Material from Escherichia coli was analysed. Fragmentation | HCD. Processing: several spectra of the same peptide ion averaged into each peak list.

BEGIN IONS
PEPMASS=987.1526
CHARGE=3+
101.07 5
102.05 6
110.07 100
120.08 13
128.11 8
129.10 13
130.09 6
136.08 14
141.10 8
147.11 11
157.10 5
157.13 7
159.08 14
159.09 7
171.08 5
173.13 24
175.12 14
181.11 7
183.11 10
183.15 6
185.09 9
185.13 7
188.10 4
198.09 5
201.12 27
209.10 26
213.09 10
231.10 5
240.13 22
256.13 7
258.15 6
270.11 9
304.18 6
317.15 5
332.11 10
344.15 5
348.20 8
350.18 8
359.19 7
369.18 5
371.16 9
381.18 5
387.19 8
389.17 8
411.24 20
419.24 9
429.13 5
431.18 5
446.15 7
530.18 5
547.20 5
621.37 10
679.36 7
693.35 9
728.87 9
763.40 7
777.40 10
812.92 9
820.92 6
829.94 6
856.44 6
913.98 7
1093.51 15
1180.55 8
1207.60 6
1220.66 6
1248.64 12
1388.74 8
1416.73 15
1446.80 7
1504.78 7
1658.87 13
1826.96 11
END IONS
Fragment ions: y4 at 411.24 | y6 +PL at 621.37 | y13 at 1446.80 | y15 +PD at 1658.87 | y15++ at 829.94 | y17 +PA at 1826.96 | y17++ at 913.98 | b2 +VT at 201.12 | b3 +G at 258.15 | b4 +E at 387.19 | y2-H2O at 185.13 | b2-H2O at 183.11 | b3-H2O at 240.13 | b4-H2O at 369.18 | a2 at 173.13 | a4 at 359.19 | int. SP-CO at 157.10 | int. TG at 159.08 | int. HA-CO at 181.11 | int. SP at 185.09 | int. HA at 209.10 | int. PD at 213.09 | int. ET at 231.10 | int. SPA at 256.13 | int. TNT at 317.15 | int. TDD at 332.11 | int. DDL at 344.15 | int. PLH at 348.20 | int. PAPD at 381.18 | int. TGET at 389.17 | int. PLHA at 419.24 | int. DDLS at 431.18 | int. NTDD at 446.15 | Imm-E at 102.05 | Imm-H at 110.07 | Imm-W at 159.09
Potential peptides: {"VTGETNTDDLSPAPDAWSRPDIPLHALA": "high"}
Calculated mass: 2958.4359 Da
Share of listed intensity explained: 59%
Cleavages seen: 8 of 27
Order not fixed by the main ion series: V1-T2, T5-S11, P12-A13, P14-D15, A16-I22, P23-L24, H25-A28